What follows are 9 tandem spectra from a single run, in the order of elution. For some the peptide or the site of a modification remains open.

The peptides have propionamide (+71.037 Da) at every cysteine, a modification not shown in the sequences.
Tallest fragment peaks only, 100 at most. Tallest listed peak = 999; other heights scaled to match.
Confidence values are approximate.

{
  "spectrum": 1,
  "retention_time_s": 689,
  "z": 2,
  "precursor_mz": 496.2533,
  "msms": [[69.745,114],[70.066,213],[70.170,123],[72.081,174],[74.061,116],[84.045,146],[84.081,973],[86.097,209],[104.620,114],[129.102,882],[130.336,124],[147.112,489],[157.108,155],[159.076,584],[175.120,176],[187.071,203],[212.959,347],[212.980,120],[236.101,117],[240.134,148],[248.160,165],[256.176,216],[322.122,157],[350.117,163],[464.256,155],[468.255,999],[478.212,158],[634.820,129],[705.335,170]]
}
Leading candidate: no confident match

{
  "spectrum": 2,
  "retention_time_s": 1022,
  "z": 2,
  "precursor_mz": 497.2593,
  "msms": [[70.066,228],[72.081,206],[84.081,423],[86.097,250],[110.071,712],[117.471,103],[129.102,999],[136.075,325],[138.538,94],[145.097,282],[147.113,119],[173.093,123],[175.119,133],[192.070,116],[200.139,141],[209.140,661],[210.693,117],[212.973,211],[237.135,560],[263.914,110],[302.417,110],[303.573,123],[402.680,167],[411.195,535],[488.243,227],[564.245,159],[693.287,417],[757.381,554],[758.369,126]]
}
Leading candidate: no peptide assigned

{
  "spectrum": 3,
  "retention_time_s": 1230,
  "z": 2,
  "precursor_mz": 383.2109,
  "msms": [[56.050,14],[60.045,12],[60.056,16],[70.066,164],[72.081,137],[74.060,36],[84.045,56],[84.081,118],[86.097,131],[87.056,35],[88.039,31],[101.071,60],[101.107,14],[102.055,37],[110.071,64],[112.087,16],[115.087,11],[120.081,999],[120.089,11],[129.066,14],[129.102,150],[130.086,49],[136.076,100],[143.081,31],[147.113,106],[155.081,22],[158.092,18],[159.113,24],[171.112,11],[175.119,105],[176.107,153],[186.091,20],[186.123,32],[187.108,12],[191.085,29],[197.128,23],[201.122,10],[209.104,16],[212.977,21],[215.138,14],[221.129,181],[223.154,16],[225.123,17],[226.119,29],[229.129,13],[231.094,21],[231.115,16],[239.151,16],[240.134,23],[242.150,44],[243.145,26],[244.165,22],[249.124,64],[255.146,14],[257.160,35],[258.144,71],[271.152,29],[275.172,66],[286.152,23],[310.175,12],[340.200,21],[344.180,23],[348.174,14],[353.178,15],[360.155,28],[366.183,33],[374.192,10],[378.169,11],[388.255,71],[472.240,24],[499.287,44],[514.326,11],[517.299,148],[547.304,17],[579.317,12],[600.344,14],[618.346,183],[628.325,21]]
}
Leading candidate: no confident match

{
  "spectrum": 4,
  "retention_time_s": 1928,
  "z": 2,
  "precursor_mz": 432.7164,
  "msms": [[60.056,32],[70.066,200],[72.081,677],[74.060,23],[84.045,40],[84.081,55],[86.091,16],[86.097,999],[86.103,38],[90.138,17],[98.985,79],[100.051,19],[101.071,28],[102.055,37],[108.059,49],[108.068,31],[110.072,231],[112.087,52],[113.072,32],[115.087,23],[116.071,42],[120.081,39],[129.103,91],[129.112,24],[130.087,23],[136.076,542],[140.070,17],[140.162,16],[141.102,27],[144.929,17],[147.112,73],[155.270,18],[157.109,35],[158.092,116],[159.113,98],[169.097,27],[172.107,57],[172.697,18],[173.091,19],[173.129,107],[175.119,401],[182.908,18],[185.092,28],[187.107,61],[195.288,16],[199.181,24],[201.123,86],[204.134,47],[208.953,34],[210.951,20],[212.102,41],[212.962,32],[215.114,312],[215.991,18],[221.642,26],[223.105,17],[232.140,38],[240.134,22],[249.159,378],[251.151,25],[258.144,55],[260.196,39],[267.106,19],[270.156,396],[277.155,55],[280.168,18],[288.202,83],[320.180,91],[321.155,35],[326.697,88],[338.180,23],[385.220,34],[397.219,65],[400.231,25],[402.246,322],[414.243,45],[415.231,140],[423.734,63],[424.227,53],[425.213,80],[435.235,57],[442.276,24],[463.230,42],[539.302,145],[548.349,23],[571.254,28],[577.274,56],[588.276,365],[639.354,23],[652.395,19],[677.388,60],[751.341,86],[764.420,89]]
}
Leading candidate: none found

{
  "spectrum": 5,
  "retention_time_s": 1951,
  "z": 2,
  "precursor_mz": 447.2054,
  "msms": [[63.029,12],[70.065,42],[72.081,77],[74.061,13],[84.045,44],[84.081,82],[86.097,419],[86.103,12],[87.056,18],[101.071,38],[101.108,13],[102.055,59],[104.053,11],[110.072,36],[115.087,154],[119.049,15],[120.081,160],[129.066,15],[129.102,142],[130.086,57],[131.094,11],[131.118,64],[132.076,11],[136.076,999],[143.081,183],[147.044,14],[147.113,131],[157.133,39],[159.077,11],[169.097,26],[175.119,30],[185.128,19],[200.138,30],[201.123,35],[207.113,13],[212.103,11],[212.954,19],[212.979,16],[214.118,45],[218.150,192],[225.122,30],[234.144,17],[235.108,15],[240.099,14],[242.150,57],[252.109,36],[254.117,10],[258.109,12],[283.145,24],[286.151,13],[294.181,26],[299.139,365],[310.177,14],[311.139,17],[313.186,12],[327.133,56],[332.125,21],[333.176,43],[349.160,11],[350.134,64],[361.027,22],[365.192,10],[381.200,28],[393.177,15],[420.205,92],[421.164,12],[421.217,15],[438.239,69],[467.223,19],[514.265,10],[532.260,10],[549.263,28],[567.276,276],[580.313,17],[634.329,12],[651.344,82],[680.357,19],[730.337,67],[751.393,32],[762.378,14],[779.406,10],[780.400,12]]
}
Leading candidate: YYFSDAK - 0.98
Peak annotations:
| m/z | ion |
|---|---|
| 136.08 | immonium Y |
| 299.14 | a(2) |
| 567.28 | y(5) |
| 218.15 | y(2) |
| 120.08 | immonium F |
| 129.10 | y(1)-H2O |
| 147.11 | y(1) |
| 420.21 | y(4) |
| 84.08 | immonium K-NH3 |
| 730.34 | y(6) |
| 350.13 | FSD internal |
| 130.09 | y(1)-NH3 |
| 327.13 | b(2) |
| 333.18 | y(3) |
| 201.12 | y(2)-NH3 |
| 200.14 | y(2)-H2O |
| 549.26 | y(5)-H2O |
| 283.15 | YF-CO internal |
| 332.13 | FSD-H2O internal |
| 311.14 | YF internal |
| 235.11 | FS internal |
| 101.11 | immonium K |
| 207.11 | FS-CO internal |

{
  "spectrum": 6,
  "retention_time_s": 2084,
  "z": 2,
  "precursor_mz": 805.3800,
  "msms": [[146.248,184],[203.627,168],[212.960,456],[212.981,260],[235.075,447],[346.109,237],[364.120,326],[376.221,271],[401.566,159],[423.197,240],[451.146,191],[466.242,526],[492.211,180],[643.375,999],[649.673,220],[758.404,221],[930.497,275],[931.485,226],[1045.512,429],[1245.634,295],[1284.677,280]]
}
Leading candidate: not identified

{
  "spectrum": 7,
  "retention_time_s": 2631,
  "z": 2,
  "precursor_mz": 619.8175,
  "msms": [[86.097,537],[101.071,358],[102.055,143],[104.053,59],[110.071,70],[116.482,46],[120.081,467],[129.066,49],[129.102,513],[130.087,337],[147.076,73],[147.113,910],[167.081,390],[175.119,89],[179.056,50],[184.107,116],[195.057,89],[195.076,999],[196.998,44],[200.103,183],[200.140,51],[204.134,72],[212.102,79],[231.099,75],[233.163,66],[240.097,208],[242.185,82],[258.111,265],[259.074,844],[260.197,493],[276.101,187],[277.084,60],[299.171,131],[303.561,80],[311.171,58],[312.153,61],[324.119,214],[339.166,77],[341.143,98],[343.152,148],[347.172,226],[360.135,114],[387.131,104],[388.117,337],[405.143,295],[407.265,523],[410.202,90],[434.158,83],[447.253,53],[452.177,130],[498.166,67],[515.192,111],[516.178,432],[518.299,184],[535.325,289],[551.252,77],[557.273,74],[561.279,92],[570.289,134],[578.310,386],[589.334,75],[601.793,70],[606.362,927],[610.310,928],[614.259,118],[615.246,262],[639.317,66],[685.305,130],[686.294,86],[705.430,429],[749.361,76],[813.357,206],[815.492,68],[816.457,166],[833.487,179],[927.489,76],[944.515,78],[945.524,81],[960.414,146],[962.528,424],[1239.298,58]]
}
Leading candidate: unidentified
Some peaks fit a peptide that may have been co-isolated: QM[Oxidation]EQVAQFLK/2 at m/z 619.32, with y(1) 147.11, y(2) 260.20, b(2) 276.10, b(3) 405.14, y(3) 407.27, y(4) 535.33, y(5) 606.36, y(6) 705.43, y(7) 833.49, y(8) 962.53

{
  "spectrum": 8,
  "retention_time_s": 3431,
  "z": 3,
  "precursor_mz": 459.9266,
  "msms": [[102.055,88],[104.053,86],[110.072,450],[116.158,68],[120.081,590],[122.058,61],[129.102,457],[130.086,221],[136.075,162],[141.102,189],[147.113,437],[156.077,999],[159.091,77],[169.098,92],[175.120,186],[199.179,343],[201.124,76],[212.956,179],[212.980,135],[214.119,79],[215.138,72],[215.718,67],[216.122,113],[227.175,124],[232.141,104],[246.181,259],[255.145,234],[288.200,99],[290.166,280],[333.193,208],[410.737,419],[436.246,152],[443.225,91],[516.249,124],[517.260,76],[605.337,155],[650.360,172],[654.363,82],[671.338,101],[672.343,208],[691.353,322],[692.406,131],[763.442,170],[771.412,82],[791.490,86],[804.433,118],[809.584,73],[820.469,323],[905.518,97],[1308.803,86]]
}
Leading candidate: unknown

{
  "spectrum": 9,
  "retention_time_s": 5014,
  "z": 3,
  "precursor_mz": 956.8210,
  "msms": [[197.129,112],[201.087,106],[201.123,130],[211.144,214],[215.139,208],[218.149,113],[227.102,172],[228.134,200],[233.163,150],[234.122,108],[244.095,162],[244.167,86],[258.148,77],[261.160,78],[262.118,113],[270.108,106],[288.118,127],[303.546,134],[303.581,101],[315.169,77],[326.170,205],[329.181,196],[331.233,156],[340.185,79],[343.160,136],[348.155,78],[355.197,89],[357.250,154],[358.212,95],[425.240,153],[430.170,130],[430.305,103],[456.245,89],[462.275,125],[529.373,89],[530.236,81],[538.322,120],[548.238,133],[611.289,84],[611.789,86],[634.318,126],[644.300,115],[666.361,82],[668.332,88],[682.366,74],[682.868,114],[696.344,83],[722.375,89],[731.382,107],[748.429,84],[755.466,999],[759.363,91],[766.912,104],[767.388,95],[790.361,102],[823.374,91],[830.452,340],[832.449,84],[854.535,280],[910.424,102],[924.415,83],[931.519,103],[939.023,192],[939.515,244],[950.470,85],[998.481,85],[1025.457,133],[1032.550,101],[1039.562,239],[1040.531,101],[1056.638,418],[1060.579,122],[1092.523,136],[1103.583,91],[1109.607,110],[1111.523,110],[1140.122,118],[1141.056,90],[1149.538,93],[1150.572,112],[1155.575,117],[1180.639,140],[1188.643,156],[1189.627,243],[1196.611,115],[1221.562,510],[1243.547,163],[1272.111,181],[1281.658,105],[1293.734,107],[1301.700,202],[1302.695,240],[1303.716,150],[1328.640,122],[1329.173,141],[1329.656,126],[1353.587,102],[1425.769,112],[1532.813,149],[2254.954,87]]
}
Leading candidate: unidentified

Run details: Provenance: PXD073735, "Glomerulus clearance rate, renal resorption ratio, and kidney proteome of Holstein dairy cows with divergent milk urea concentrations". Taxonomy: Bos taurus. Sample details: strain: German Holstein; material: kidney cortex and medulla; medium: total mixed ration, 15% crude protein. Protease used: trypsin. What were the spectra measured on? Q Exactive HF.